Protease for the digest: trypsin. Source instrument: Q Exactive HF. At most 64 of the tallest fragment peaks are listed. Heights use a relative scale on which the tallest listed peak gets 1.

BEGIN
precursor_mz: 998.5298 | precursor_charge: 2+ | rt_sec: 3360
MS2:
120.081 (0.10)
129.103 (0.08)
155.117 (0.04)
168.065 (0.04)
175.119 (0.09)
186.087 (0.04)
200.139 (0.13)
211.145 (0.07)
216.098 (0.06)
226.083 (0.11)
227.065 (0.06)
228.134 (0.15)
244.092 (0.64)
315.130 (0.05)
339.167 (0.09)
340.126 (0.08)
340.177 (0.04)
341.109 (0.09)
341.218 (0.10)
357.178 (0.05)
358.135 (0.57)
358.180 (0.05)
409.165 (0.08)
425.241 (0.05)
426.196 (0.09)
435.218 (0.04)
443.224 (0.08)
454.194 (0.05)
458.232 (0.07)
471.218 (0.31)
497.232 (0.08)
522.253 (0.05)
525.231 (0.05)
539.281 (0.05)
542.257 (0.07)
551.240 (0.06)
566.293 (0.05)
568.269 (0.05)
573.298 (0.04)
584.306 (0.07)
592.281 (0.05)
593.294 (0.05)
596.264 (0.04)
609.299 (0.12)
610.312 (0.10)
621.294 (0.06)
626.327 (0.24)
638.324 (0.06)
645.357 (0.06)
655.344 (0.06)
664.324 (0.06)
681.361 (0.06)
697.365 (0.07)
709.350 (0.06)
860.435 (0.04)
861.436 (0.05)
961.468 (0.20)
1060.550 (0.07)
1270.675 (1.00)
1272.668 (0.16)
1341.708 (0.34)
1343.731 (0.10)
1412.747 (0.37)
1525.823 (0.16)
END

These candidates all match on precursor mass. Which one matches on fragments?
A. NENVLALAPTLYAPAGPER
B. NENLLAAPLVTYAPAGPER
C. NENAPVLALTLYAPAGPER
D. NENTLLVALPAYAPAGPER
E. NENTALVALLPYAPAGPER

B, peptide NENLLAAPLVTYAPAGPER. Matched fragment ions of the b and y series: 7 for A, 16 for B, 7 for C, 7 for D and 7 for E.

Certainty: 99%
Identified fragments:
y1+ 175.12
internal-NL-CO 200.14
internal-PL 211.15
a2+ 216.10
b2-H2O+ 226.08
b2-NH3+ 227.07
internal-NL 228.13
b2+ 244.09
internal-ENL-H2O 339.17
b3-H2O+ 340.13
b3-NH3+ 341.11
internal-NLL 341.22
internal-ENL 357.18
b3+ 358.14
a4+ 443.22
b4-NH3+ 454.19
y4+ 458.23
b4+ 471.22
y10-NH3++ 522.25
b5-H2O+ 566.29
b5+ 584.31
y6-NH3+ 609.30
y6+ 626.33
b6-NH3+ 638.32
internal-PLVTYA 645.36
b6+ 655.34
y7+ 697.37
b7-NH3+ 709.35
y8+ 860.44
y9+ 961.47
y10+ 1060.55
y12+ 1270.68
y13+ 1341.71
y14+ 1412.75
y15+ 1525.82